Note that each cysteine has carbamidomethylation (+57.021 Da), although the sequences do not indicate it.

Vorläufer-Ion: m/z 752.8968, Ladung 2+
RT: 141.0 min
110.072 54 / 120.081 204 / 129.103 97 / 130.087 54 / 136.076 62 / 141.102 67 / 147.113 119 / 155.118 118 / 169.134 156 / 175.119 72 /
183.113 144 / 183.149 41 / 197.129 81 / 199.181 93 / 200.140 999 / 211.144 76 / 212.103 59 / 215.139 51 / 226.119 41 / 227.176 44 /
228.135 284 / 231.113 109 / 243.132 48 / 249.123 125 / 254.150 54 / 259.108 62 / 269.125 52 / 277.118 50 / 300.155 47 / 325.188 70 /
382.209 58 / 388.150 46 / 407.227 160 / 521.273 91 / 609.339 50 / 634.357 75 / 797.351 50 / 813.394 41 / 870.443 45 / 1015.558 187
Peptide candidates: {"NIFDPNGILNPYK": "99%"}
Mods: none | Error: +4.6 ppm | Bond coverage: 6 of 12 | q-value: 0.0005 | From protein: D-2-hydroxyglutarate dehydrogenase, mitochondrial (dhgd-1, G5EE46) | Organism: Caenorhabditis elegans | Precursor neutral mass: 1503.779 Da
Fragment assignments: 147.113 = y1, 407.227 = y3, 521.273 = y4, 634.357 = y5, 1015.558 = y9, 228.135 = b2, 129.103 = y1-H2O, 130.087 = y1-NH3, 200.140 = a2, 199.181 = int(IL-CO), 212.103 = int(PN), 227.176 = int(IL), 269.125 = int(PNG), 325.188 = int(LNP), 382.209 = int(PNGI), 609.339 = int(PNGILN), 120.081 = immonium F, 136.076 = immonium Y

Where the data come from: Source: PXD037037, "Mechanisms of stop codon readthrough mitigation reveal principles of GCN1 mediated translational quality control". Organisms in this study: Caenorhabditis elegans and Homo sapiens. Enzyme: trypsin. How were the spectra acquired? On Q Exactive HF, using HCD.